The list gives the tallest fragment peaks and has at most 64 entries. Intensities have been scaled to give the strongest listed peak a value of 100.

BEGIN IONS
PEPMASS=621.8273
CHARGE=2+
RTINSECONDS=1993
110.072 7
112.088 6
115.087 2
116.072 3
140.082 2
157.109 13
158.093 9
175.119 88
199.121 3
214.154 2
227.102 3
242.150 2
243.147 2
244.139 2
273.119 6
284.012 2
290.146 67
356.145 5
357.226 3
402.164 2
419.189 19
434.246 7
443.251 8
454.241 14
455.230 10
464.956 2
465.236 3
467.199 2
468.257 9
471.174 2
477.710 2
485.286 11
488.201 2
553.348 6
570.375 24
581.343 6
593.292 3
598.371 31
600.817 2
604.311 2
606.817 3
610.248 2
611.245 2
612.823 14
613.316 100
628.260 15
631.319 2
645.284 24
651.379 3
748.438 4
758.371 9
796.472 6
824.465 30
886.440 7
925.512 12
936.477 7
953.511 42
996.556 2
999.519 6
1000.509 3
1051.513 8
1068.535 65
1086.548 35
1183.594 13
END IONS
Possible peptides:
* RSIQIPEEDR (confident)
Mods: none | Mass error: +2.9 ppm | Protein match: Vascular endothelial growth factor D (VEGFD, O43915) | Protein's organism: Homo sapiens | Measured neutral mass: 1241.640 Da | Order taken from the database: P6-E7
Matched peaks:
- 175.119: y1
- 290.146: y2
- 419.189: y3
- 645.284: y5
- 758.371: y6
- 886.440: y7
- 999.519: y8
- 1086.548: y9
- 244.139: b2
- 357.226: b3
- 485.286: b4
- 598.371: b5
- 824.465: b7
- 953.511: b8
- 1068.535: b9
- 157.109: y1-H2O
- 158.093: y1-NH3
- 273.119: y2-NH3
- 402.164: y3-NH3
- 628.260: y5-NH3
- 468.257: b4-NH3
- 581.343: b5-NH3
- 936.477: b8-NH3
- 1051.513: b9-NH3
- 570.375: a5
- 796.472: a7
- 925.512: a8
- 612.823: p-H2O^2
- 613.316: p-NH3^2
- 214.154: internal IQ-CO
- 227.102: internal PE
- 242.150: internal IQ
- 356.145: internal PEE
- 471.174: internal PEED
- 112.088: Imm-R-NH3

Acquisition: The sample originates from Homo sapiens. Proteolytic enzyme: trypsin. Fragmentation = HCD.